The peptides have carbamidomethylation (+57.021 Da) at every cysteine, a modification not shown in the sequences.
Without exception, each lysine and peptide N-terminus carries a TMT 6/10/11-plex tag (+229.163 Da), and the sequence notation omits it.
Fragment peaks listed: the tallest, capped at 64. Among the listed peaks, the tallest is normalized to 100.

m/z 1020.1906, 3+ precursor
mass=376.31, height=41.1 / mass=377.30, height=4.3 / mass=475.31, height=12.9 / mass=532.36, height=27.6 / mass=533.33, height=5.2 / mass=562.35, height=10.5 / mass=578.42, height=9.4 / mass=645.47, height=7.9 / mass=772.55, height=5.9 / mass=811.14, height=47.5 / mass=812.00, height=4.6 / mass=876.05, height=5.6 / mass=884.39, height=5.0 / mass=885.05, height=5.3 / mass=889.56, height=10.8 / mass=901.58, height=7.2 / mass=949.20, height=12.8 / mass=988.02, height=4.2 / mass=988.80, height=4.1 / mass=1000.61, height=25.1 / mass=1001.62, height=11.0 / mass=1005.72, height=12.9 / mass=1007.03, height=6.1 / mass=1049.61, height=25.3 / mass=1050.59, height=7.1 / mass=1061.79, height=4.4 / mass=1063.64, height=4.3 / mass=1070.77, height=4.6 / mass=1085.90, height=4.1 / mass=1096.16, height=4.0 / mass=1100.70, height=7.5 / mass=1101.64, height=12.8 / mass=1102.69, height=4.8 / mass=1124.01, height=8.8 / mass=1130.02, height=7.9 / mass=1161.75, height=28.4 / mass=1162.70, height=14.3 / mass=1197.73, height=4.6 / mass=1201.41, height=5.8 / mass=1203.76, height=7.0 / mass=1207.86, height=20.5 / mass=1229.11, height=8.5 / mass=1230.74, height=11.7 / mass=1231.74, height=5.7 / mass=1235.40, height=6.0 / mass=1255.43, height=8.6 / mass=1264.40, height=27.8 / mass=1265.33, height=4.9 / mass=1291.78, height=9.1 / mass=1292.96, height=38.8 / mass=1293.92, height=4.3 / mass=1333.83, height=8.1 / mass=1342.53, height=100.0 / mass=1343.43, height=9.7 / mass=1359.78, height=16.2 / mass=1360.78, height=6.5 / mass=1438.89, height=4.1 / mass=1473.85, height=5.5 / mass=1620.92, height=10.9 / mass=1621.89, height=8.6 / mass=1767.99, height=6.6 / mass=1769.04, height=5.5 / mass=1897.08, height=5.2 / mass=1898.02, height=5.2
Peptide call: FNAPLEVTEENFFEICDELGVK
Assignment confidence: good
Theoretical neutral mass: 3057.5411 Da; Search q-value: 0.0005; Precursor neutral mass: 3057.550 Da
Peak assignments:
mass=376.31, height=41.1 (y(1)) / mass=377.30, height=4.3 (b(1)) / mass=475.31, height=12.9 (y(2)) / mass=532.36, height=27.6 (y(3)) / mass=533.33, height=5.2 (y(3) isotope) / mass=562.35, height=10.5 (b(3)) / mass=578.42, height=9.4 (n/a) / mass=645.47, height=7.9 (y(4)) / mass=772.55, height=5.9 (b(5)) / mass=811.14, height=47.5 (b(12)++) / mass=812.00, height=4.6 (n/a) / mass=876.05, height=5.6 (n/a) / mass=884.39, height=5.0 (n/a) / mass=885.05, height=5.3 (n/a) / mass=889.56, height=10.8 (y(6)) / mass=901.58, height=7.2 (b(6)) / mass=949.20, height=12.8 (b(14)++) / mass=988.02, height=4.2 (n/a) / mass=988.80, height=4.1 (n/a) / mass=1000.61, height=25.1 (b(7)) / mass=1001.62, height=11.0 (b(7) isotope) / mass=1005.72, height=12.9 (b(15)++) / mass=1007.03, height=6.1 (n/a) / mass=1049.61, height=25.3 (y(7)) / mass=1050.59, height=7.1 (y(7) isotope) / mass=1061.79, height=4.4 (n/a) / mass=1063.64, height=4.3 (n/a) / mass=1070.77, height=4.6 (n/a) / mass=1085.90, height=4.1 (n/a) / mass=1096.16, height=4.0 (n/a) / mass=1100.70, height=7.5 (n/a) / mass=1101.64, height=12.8 (b(8)) / mass=1102.69, height=4.8 (b(8) isotope) / mass=1124.01, height=8.8 (n/a) / mass=1130.02, height=7.9 (n/a) / mass=1161.75, height=28.4 (n/a) / mass=1162.70, height=14.3 (y(8)) / mass=1197.73, height=4.6 (n/a) / mass=1201.41, height=5.8 (n/a) / mass=1203.76, height=7.0 (n/a) / mass=1207.86, height=20.5 (b(18)++) / mass=1229.11, height=8.5 (n/a) / mass=1230.74, height=11.7 (b(9)) / mass=1231.74, height=5.7 (b(9) isotope) / mass=1235.40, height=6.0 (n/a) / mass=1255.43, height=8.6 (b(19)-H2O++) / mass=1264.40, height=27.8 (b(19)++) / mass=1265.33, height=4.9 (n/a) / mass=1291.78, height=9.1 (y(9)) / mass=1292.96, height=38.8 (b(20)++) / mass=1293.92, height=4.3 (n/a) / mass=1333.83, height=8.1 (n/a) / mass=1342.53, height=100.0 (b(21)++) / mass=1343.43, height=9.7 (n/a) / mass=1359.78, height=16.2 (b(10)) / mass=1360.78, height=6.5 (b(10) isotope) / mass=1438.89, height=4.1 (y(10)) / mass=1473.85, height=5.5 (b(11)) / mass=1620.92, height=10.9 (b(12)) / mass=1621.89, height=8.6 (b(12) isotope) / mass=1767.99, height=6.6 (b(13)) / mass=1769.04, height=5.5 (b(13) isotope) / mass=1897.08, height=5.2 (b(14)) / mass=1898.02, height=5.2 (b(14) isotope)

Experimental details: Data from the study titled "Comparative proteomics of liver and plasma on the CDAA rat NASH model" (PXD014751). This sample is of Rattus norvegicus origin. The sample: strain: Han Wistar (RjHan:WI); time: 12 weeks on diet; diet: CDAA and CSAA animals mixed in one TMT plex. Protease used: trypsin. The instrument was Orbitrap Fusion Lumos, and the fragmentation method was CID. The fragment scans are low resolution (about ±0.5 m/z).